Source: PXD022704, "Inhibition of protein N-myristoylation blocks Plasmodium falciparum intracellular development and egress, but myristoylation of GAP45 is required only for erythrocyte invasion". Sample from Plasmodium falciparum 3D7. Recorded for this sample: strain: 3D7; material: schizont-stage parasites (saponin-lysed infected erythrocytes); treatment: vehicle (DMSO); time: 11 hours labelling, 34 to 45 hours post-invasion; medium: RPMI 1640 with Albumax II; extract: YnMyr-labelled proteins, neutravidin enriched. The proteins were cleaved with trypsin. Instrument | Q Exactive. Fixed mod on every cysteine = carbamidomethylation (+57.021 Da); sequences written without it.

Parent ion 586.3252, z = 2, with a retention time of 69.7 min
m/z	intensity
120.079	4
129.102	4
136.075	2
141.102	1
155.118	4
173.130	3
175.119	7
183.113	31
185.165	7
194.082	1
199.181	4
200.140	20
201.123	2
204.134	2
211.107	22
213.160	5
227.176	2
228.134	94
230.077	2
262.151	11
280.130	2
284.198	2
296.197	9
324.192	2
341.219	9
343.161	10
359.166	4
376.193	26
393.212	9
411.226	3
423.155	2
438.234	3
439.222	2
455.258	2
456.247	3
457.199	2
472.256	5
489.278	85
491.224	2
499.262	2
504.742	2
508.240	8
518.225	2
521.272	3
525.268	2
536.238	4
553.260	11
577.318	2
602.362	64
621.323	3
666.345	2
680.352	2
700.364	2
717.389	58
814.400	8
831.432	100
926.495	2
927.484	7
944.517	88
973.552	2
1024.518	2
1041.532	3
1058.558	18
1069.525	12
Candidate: LNLNDILNSR (low, 50%); or LNLNDIINSR (low, 50%)
Matched peaks for the first candidate: y7+ = 831.432; b2+ = 228.134; y8+ = 944.517; y4+ = 489.278; y5+ = 602.362; y6+ = 717.389; y3+ = 376.193; b2-NH3+ = 211.107; a2+ = 200.140; y9+ = 1058.558; y2+ = 262.151; b5-NH3+ = 553.260; LND internal = 343.161; b3+ = 341.219; y7-NH3+ = 814.400; y8-NH3+ = 927.484; y1+ = 175.119; y4-NH3+ = 472.256; y3-NH3+ = 359.166; IL-CO internal = 199.181; y9-NH3+ = 1041.532; LNDI internal = 456.247; b4-NH3+ = 438.234; y9-NH3++ = 521.272; b6-NH3+ = 666.345; b3-NH3+ = 324.192; y6-NH3+ = 700.364; ND internal = 230.077; precursor-H2O++ = 577.318; IL internal = 227.176; b4+ = 455.258